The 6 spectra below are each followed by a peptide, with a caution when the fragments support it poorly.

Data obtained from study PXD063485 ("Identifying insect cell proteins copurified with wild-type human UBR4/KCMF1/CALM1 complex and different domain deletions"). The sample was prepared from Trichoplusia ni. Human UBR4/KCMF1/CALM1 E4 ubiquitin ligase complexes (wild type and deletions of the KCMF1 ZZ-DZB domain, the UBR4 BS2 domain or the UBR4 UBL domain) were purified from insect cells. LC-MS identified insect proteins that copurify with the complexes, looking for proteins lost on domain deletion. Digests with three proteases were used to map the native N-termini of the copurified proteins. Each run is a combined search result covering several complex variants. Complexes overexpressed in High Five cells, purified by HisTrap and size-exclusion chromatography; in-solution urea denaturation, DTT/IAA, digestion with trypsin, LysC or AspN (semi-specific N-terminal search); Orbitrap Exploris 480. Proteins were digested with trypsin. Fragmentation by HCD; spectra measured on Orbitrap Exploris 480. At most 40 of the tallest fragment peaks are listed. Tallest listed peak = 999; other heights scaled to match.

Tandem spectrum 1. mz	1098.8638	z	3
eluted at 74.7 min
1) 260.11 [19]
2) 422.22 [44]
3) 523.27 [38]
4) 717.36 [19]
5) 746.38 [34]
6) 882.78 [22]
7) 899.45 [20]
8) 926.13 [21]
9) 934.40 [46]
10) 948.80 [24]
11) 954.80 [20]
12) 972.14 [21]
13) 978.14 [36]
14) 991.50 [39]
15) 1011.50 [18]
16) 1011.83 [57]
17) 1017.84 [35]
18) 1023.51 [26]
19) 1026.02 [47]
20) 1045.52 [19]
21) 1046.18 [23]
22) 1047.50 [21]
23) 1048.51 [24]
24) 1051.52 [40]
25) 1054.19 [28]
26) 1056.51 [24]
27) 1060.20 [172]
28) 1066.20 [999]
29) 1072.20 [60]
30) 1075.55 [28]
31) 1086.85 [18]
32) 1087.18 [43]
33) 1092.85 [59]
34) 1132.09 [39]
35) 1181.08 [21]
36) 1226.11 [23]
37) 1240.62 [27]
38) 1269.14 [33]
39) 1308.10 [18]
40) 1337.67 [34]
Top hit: not identified

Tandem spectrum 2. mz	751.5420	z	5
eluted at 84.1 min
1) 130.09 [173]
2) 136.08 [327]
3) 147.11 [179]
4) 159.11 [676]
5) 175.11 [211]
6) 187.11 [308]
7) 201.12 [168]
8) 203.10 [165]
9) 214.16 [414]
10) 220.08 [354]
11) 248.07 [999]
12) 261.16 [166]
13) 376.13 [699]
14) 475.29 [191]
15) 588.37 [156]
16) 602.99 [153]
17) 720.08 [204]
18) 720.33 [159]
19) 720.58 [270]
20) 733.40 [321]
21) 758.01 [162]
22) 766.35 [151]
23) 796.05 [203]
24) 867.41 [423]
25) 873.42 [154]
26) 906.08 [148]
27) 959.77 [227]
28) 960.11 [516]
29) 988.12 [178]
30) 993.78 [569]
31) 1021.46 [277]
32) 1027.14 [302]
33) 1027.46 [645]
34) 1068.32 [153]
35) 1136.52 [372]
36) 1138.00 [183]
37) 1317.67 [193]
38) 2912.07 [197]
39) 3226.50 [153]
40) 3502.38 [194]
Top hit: SC(cam)QISVTTYDDVINHC(cam)QDHYDFTQTHLTINK (prob. 90%)
Mass error: -2.6 ppm; Share of listed intensity explained: 65%; Protein: Zinc finger protein 91-like isoform X1 (LOC113493552, A0A7E5VGE1)
Assignments: y1-NH3 at 130.09, imm Y at 136.08, y1 at 147.11, internal SV-CO at 159.11, internal TT-CO at 175.11, internal SV at 187.11, internal IS at 201.12, internal TT at 203.10, a2 at 220.08, b2 at 248.07, y2 at 261.16, b3 at 376.13, y4 at 475.29, y5 at 588.37, y18^3+ at 758.01, b15^2+ at 867.41, y23^3+ at 959.77, y23^3+ iso1 at 960.11, y25^3+ at 1027.14, y25^3+ iso1 at 1027.46, y18^2+ at 1136.52, y11 at 1317.67

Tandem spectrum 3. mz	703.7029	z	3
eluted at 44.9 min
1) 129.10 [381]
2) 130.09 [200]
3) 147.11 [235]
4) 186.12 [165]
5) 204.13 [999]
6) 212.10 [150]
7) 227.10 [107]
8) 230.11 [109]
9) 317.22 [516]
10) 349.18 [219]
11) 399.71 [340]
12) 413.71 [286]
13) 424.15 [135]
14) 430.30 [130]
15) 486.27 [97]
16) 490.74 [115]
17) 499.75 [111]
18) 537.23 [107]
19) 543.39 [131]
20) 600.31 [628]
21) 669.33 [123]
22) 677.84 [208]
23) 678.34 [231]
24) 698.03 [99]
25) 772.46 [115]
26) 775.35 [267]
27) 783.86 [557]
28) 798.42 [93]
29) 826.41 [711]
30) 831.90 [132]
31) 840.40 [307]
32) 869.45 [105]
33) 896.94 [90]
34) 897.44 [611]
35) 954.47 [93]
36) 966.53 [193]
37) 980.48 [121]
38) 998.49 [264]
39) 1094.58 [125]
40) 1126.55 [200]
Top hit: none found

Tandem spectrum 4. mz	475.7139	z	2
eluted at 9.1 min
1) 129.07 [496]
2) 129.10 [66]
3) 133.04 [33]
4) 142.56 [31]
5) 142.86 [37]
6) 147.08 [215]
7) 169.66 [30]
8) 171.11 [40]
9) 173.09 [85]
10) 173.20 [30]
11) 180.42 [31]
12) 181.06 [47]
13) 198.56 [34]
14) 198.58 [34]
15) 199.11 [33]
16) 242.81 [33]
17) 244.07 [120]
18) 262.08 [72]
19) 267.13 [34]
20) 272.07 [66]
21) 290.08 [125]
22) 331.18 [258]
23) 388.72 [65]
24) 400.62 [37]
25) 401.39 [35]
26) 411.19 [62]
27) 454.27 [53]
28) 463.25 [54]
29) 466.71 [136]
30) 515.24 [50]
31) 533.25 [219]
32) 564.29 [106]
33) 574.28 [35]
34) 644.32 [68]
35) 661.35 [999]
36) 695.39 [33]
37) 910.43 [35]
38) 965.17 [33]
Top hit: EC(cam)PTC(cam)RK (prob. 85%)
Mass error: +2.4 ppm; Share of listed intensity explained: 55%; Protein: RING-type E3 ubiquitin transferase (LOC113494849, A0A7E5VLG4)
Assignments: y1-H2O at 129.10, imm C(cam) at 133.04, internal PT-CO at 171.11, internal PT at 199.11, a2 at 262.08, b2-H2O at 272.07, b2 at 290.08, y5^2+ at 331.18, y6^2+ at 411.19, y3 at 463.25, precursor-H2O^2+ at 466.71, internal PTC(cam)R at 515.24, y4 at 564.29, y5-NH3 at 644.32, y5 at 661.35

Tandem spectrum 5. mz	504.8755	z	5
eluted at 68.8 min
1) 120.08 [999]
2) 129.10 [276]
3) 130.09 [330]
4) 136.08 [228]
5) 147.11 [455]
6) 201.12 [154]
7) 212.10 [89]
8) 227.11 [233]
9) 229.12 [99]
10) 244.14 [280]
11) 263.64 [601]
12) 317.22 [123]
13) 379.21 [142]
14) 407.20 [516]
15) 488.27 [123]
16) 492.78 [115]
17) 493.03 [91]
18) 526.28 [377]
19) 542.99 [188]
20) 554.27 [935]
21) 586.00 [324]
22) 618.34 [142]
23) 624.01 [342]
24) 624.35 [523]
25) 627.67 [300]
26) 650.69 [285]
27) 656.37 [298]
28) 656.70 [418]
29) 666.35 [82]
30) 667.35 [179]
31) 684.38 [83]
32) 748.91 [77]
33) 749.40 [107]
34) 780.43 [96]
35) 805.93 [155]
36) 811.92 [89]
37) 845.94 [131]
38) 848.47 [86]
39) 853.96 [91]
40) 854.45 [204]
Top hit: SRYFPNEC(cam)VATRRGSPLLVGIK (prob. 90%)
Mass error: -0.8 ppm; Share of listed intensity explained: 68%; Protein: glutamine--fructose-6-phosphate transaminase (isomerizing) (LOC113492741, A0A7E5VD55)
Assignments: imm F at 120.08, y1-H2O at 129.10, y1-NH3 at 130.09, imm Y at 136.08, y1 at 147.11, internal PN at 212.10, b2-NH3 at 227.11, b2 at 244.14, y3 at 317.22, a3 at 379.21, b3 at 407.20, a4 at 526.28, y15^3+ at 542.99, b4 at 554.27, y16^3+ at 586.00, y17^3+ at 624.01, y17^3+ iso1 at 624.35, y18^3+ at 656.37, y18^3+ iso1 at 656.70

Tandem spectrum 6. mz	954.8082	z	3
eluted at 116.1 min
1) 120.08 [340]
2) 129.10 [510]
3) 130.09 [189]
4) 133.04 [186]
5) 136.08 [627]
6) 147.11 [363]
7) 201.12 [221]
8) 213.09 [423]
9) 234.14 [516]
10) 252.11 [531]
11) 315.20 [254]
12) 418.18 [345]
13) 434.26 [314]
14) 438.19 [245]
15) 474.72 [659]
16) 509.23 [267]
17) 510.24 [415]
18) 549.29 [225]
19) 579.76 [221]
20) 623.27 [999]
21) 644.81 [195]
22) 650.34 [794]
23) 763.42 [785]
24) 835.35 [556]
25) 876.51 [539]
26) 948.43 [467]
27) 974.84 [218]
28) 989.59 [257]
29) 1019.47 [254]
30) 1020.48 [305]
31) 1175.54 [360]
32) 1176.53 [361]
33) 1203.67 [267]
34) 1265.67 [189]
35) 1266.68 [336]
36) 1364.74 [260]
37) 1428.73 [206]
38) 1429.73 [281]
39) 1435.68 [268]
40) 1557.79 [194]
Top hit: unidentified